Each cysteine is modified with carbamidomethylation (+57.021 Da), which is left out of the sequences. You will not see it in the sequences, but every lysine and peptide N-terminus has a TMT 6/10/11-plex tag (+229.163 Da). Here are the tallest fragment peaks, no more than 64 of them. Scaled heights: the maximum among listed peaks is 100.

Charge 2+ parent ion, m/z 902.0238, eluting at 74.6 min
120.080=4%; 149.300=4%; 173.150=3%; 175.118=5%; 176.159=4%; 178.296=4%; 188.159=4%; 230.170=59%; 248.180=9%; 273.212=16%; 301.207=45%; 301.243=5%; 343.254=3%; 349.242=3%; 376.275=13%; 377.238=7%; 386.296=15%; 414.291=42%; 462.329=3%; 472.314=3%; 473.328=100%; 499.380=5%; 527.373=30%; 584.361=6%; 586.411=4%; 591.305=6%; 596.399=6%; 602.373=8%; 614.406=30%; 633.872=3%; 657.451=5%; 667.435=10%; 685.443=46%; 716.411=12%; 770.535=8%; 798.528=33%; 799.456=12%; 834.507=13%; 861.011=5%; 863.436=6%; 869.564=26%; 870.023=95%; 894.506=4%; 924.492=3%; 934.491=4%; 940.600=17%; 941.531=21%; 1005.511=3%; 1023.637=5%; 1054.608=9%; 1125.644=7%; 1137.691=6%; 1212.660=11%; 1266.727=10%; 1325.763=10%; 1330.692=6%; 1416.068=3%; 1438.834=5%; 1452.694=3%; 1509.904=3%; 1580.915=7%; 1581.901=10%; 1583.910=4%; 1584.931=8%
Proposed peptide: AILSAIAAM(+15.99)NEPK
Conf.: very strong, 99%
Elemental formula: C74[13C]8H141N17[15N]2O23S
Monoisotopic mass: 1802.0378 Da
Mass error: -2.6 ppm
Observed mass: 1802.033 Da
Specificity: one end was not made by the enzyme
Fragment ions: 230.170 tag ion | 273.212 a1 | 301.207 b1 | 376.275 y1 | 386.296 a2 | 414.291 b2 | 473.328 y2 | 499.380 a3 | 527.373 b3 | 584.361 y3-H2O | 586.411 a4 | 596.399 b4-H2O | 602.373 y3 | 614.406 b4 | 657.451 a5 | 667.435 b5-H2O | 685.443 b5 | 716.411 y4 | 770.535 a6 | 798.528 b6 | 869.564 b7 | 870.023 p-CH4SO++ | 934.491 y6 | 940.600 b8 | 1005.511 y7 | 1023.637 b9-CH4SO | 1054.608 y8-CH4SO | 1125.644 y9-CH4SO | 1266.727 b11-CH4SO | 1325.763 y11-CH4SO

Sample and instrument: Species listed for the study: Homo sapiens and Mus musculus. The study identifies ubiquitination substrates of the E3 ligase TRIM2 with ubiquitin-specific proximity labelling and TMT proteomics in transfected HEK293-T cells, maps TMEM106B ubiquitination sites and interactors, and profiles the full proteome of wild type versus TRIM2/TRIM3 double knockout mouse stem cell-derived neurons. The sample: method: TMT isobaric labelling, high pH reversed-phase fractionation, nanoLC-MS/MS DDA; fraction: fraction 7. Peptides were generated by digestion with trypsin. Precursor fragmentation: HCD.